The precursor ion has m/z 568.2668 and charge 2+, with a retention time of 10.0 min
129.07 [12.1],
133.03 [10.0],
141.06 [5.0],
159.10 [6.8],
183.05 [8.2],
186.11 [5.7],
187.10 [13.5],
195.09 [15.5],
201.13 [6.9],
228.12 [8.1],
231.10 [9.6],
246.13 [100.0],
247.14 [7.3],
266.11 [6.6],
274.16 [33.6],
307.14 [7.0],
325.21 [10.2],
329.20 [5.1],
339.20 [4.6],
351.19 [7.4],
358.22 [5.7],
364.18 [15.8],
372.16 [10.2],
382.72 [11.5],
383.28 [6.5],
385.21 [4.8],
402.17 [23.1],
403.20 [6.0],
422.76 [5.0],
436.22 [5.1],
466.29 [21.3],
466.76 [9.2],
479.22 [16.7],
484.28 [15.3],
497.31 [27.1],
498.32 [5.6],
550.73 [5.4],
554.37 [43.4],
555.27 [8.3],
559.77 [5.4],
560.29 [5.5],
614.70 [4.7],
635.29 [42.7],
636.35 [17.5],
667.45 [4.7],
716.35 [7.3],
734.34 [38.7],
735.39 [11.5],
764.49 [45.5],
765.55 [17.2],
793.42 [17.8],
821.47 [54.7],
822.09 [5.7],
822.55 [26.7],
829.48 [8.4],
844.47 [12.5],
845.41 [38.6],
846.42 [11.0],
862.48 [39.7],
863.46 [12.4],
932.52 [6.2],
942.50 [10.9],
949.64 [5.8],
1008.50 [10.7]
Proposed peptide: C[Carbamidomethyl]IQVGVDGC[Carbamidomethyl]K
Conf.: almost certain
Other possibilities: nothing close
Modifications: carbamidomethylation on C1 and carbamidomethylation on C9
Formula: C45H78N14O16S2
Monoisotopic mass: 1134.5162 Da
Precursor mass error: +2.5 ppm
Share of listed intensity explained: 50%
Backbone bonds with an ion: 6 of 9
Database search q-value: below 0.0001
Taxon: Nitrosopumilus maritimus
Precursor neutral mass: 1134.519 Da
Order not shown by the fragments: C1-I2, G5-V6, C9-K10
Assignments:
129.07 [12.1] <y1-H2O>,
133.03 [10.0] <a1>,
141.06 [5.0] <n/a>,
159.10 [6.8] <n/a>,
183.05 [8.2] <n/a>,
186.11 [5.7] <n/a>,
187.10 [13.5] <n/a>,
195.09 [15.5] <n/a>,
201.13 [6.9] <n/a>,
228.12 [8.1] <n/a>,
231.10 [9.6] <n/a>,
246.13 [100.0] <a2>,
247.14 [7.3] <n/a>,
266.11 [6.6] <n/a>,
274.16 [33.6] <b2>,
307.14 [7.0] <y2>,
325.21 [10.2] <n/a>,
329.20 [5.1] <n/a>,
339.20 [4.6] <n/a>,
351.19 [7.4] <n/a>,
358.22 [5.7] <n/a>,
364.18 [15.8] <y3>,
372.16 [10.2] <n/a>,
382.72 [11.5] <n/a>,
383.28 [6.5] <n/a>,
385.21 [4.8] <b3-NH3>,
402.17 [23.1] <b3>,
403.20 [6.0] <b3 isotope>,
422.76 [5.0] <y8-H2O++>,
436.22 [5.1] <n/a>,
466.29 [21.3] <n/a>,
466.76 [9.2] <n/a>,
479.22 [16.7] <y4>,
484.28 [15.3] <b4-NH3>,
497.31 [27.1] <n/a>,
498.32 [5.6] <n/a>,
550.73 [5.4] <n/a>,
554.37 [43.4] <n/a>,
555.27 [8.3] <n/a>,
559.77 [5.4] <n/a>,
560.29 [5.5] <y5-H2O>,
614.70 [4.7] <n/a>,
635.29 [42.7] <y6>,
636.35 [17.5] <y6 isotope>,
667.45 [4.7] <n/a>,
716.35 [7.3] <y7-H2O>,
734.34 [38.7] <y7>,
735.39 [11.5] <y7 isotope>,
764.49 [45.5] <n/a>,
765.55 [17.2] <n/a>,
793.42 [17.8] <n/a>,
821.47 [54.7] <n/a>,
822.09 [5.7] <n/a>,
822.55 [26.7] <n/a>,
829.48 [8.4] <b8>,
844.47 [12.5] <y8-H2O>,
845.41 [38.6] <y8-NH3>,
846.42 [11.0] <y8-NH3 isotope>,
862.48 [39.7] <y8>,
863.46 [12.4] <y8 isotope>,
932.52 [6.2] <n/a>,
942.50 [10.9] <n/a>,
949.64 [5.8] <n/a>,
1008.50 [10.7] <n/a>

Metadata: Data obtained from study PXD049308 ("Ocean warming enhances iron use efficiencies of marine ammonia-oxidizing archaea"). Organism: Nitrosopumilus maritimus SCM1. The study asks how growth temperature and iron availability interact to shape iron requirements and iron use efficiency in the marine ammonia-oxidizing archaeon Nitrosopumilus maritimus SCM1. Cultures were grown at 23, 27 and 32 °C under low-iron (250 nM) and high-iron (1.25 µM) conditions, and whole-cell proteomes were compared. Experimental condition: strain: SCM1; material: whole cells; medium: trace metal clean medium with 1 mM ammonia. The digest was prepared with trypsin. Source instrument: Orbitrap Fusion. Fragments were measured at unit resolution, so match them within 0.5 m/z.